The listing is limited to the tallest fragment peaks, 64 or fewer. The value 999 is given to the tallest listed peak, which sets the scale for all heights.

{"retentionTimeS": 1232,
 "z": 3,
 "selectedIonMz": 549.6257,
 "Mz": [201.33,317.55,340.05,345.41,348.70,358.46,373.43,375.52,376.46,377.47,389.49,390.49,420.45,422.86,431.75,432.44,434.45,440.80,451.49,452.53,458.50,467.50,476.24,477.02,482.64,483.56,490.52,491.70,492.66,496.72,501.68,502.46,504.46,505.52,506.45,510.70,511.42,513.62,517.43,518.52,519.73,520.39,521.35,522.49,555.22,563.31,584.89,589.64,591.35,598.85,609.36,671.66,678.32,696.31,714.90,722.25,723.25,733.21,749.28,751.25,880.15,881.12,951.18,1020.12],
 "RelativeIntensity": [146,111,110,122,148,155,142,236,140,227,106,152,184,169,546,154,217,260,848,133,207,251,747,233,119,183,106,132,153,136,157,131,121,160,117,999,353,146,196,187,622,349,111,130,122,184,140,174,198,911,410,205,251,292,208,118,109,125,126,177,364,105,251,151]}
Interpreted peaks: 451.49 y1; 609.36 y3; 696.31 y4; 563.31 b2; 751.25 b4; 880.15 b5; 440.80 b5 2+; 476.24 b6 2+; 519.73 b7 2+; 555.22 b8 2+; 598.85 b9 2+; 591.35 y3-H2O; 678.32 y4-H2O; 733.21 b4-H2O; 431.75 b5-H2O 2+; 510.70 b7-H2O 2+; 452.53 y1 13C; 881.12 b5 13C
First choice: [+304.2054]-EESTEASASK[+304.2054]
Probability: 0.99
Mods: an iTRAQ 8-plex tag on the N-terminus and an iTRAQ 8-plex tag on K10
Molecular formula: C54[13C]14H115N17[15N]2O27
Calculated mass: 1645.8620 Da
Bonds covered: 7 of 9
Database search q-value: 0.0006
Neutral mass: 1645.855 Da

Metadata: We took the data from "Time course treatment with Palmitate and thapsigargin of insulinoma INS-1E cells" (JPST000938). Sample organism: Rattus rattus. Experimental condition: material: INS-1E insulinoma cells; strain: INS-1E. The protease here was trypsin. Mass spectrometer: LTQ Orbitrap Velos. Fragmentation method: CID. MS2 resolution: low (0.5 m/z tolerance).